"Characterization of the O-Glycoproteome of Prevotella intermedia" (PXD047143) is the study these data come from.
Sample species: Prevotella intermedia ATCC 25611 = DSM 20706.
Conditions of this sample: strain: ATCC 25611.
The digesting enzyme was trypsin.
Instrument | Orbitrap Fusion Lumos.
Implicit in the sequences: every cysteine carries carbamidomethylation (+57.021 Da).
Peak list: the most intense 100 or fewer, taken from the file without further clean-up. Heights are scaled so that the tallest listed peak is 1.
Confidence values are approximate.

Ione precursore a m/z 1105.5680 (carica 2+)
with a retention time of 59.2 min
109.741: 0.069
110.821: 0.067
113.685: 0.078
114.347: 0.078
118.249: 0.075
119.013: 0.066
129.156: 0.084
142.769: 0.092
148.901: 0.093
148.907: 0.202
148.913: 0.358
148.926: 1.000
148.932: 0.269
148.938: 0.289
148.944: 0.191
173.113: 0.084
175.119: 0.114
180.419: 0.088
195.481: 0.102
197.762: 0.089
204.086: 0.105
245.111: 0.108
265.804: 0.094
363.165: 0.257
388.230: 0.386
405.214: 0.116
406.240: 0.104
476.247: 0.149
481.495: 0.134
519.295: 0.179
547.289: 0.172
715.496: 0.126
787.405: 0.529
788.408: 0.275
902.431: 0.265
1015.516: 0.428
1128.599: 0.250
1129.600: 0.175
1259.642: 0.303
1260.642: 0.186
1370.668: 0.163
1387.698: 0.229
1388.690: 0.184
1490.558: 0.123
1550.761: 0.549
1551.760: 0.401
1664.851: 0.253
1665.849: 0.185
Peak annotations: 175.119 -> y1; 363.165 -> AAGY internal; 388.230 -> y3; 405.214 -> IYQ internal; 519.295 -> a6; 547.289 -> b6; 787.405 -> y7; 788.408 -> y7+i; 902.431 -> y8; 1015.516 -> y9; 1128.599 -> y10; 1129.600 -> y10+i; 1259.642 -> y11; 1260.642 -> y11+i; 1370.668 -> y12-NH3; 1387.698 -> y12; 1388.690 -> y12+i; 1550.761 -> y13; 1551.760 -> y13+i
Top hit: AIAAGYIYQMLLDANVDNVR (prob. 0.99)
Molecular formula: C98H156N26O30S | Theoretical neutral mass: 2209.1201 Da | Bonds covered: 10 of 19 | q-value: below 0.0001 | Precursor neutral mass: 2209.121 Da